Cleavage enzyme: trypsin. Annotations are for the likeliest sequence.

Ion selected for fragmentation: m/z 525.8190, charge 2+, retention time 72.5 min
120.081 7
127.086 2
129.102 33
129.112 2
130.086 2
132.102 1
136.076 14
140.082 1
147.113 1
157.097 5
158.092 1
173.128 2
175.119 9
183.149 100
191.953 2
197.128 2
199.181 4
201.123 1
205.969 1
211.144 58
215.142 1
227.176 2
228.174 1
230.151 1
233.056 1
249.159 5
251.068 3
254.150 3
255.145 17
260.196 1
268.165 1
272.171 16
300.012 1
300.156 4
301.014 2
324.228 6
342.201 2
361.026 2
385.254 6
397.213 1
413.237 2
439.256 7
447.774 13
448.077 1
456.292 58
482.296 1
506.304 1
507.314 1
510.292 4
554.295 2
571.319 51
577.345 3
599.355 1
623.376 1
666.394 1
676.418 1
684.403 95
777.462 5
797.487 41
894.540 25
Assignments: 175.119 [y1 +R] | 272.171 [y2 +P] | 385.254 [y3 +L] | 456.292 [y4 +A] | 571.319 [y5 +D] | 684.403 [y6 +L] | 797.487 [y7 +L] | 894.540 [y8 +P] | 447.774 [y8²⁺] | 157.097 [b2 +GV] | 254.150 [b3 +P] | 158.092 [y1-NH3] | 255.145 [y2-NH3] | 554.295 [y5-NH3] | 439.256 [y8-NH3²⁺] | 129.102 [a2] | 183.149 [int PL-CO] | 197.128 [int VP] | 199.181 [int LL-CO] | 211.144 [int PL] | 227.176 [int LL] | 300.156 [int LDA] | 324.228 [int PLL] | 342.201 [int LLD] | 413.237 [int LLDA] | 510.292 [int PLLDA] | 623.376 [int PLLDAL] | 129.112 [immonium R]
Likeliest peptide: GVPLLDALPR, very high
Modifications: none
Matched intensity: 89%
Bonds covered: 8 of 9
Protein match: Choline/carnitine acyltransferase domain-containing protein (PTSG_03270, F2U4P9)
Species: Salpingoeca rosetta
Order not fixed by the main ion series: G1-V2